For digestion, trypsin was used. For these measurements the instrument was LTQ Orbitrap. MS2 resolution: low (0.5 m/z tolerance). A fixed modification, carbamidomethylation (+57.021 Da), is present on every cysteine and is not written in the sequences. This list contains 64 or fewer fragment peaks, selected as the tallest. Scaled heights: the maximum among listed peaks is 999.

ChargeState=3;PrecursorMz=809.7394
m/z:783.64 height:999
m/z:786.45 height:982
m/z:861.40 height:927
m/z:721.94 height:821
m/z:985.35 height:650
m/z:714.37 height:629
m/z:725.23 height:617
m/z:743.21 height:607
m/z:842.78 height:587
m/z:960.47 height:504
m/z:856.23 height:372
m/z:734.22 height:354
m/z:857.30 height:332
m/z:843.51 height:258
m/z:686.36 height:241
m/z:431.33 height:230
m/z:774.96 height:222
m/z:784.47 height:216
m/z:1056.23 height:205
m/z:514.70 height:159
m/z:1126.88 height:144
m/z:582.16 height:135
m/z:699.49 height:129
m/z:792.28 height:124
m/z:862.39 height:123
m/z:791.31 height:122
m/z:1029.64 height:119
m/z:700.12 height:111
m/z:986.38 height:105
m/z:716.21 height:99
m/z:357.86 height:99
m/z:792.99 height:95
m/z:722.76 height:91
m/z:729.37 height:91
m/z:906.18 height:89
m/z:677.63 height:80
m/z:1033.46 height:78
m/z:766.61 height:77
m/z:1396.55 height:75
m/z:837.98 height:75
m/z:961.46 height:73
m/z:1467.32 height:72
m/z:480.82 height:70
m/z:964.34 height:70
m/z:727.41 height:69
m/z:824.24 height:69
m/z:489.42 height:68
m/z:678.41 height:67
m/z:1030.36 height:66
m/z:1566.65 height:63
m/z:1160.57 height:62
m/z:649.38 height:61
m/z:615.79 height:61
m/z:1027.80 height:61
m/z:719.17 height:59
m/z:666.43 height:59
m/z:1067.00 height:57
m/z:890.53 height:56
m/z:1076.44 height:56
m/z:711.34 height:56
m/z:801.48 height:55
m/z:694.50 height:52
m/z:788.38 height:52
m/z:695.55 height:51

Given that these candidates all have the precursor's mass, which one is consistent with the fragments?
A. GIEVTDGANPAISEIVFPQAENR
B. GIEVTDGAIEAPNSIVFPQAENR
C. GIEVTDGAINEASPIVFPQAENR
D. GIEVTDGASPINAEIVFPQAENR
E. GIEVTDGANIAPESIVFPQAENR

It is B, GIEVTDGAIEAPNSIVFPQAENR.

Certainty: almost certain, 99%
Fragment assignments: 357.86 (y6^2) | 431.33 (y7^2) | 480.82 (y8^2) | 686.36 (y12^2) | 714.37 (y6) | 721.94 (y13^2) | 725.23 (b8-H2O or b15-H2O^2) | 734.22 (b15^2) | 743.21 (b8) | 774.96 (b16-H2O^2) | 783.64 (b16^2) | 786.45 (y14^2) | 842.78 (y15^2) | 856.23 (b9) | 861.40 (y7) | 862.39 (y7 iso1) | 906.18 (b18^2) | 960.47 (y8) | 961.46 (y8 iso1) | 964.34 (y18^2) | 985.35 (b10) | 986.38 (b10 iso1) | 1126.88 (b22^2) | 1160.57 (y10) | 1566.65 (b16)